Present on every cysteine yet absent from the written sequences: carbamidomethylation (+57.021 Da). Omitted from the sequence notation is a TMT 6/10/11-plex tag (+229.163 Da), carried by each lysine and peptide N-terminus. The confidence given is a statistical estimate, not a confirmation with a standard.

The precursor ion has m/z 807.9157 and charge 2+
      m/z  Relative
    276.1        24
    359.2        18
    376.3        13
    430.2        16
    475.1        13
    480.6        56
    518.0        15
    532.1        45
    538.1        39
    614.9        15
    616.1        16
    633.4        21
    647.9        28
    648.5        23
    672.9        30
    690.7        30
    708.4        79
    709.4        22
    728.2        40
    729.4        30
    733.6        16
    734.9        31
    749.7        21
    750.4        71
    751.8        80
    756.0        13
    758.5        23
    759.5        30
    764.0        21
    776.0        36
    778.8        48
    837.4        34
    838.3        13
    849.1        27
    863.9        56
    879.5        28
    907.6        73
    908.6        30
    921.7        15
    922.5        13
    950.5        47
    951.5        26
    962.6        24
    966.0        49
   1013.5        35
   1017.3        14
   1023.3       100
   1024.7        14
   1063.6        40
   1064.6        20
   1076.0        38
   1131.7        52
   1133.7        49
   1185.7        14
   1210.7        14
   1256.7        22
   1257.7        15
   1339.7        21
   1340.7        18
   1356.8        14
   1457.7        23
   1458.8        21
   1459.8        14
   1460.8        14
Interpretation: EAYDELIFETR (confident)
Theoretical neutral mass: 1613.8140 Da
Precursor error: +1.8 ppm
Explained intensity: 29%
Cleavages seen: 8 of 10
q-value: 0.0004
Order not shown by the fragments: Y3-D4, T10-R11
Labelled peaks:
276.1,y2
359.2,b1
430.2,b2
708.4,b4
709.4,b4 13C
837.4,b5
838.3,b5 13C
907.6,y7
908.6,y7 13C
922.5,a6
950.5,b6
951.5,b6 13C
1063.6,b7
1064.6,b7 13C
1185.7,y9
1210.7,b8
1256.7,y10
1257.7,y10 13C
1339.7,b9
1340.7,b9 13C

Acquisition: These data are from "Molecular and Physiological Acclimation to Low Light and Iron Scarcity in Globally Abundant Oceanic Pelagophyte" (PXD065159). In terms of species, the sample is from Pelagomonas calceolata. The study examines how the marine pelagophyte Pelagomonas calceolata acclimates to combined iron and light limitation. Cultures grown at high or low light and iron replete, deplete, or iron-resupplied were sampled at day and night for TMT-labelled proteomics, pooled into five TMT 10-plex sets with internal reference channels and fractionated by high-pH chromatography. Sample conditions: strain: CCMP1756; material: cells; medium: Aquil synthetic seawater; mixed conditions: iron replete, deplete and resupply at high and low light, day and night, plus pooled reference; fraction: 9. Protein digestion was performed with trypsin. Acquired on LTQ Orbitrap Velos with CID. The fragment scans are low resolution (about ±0.5 m/z).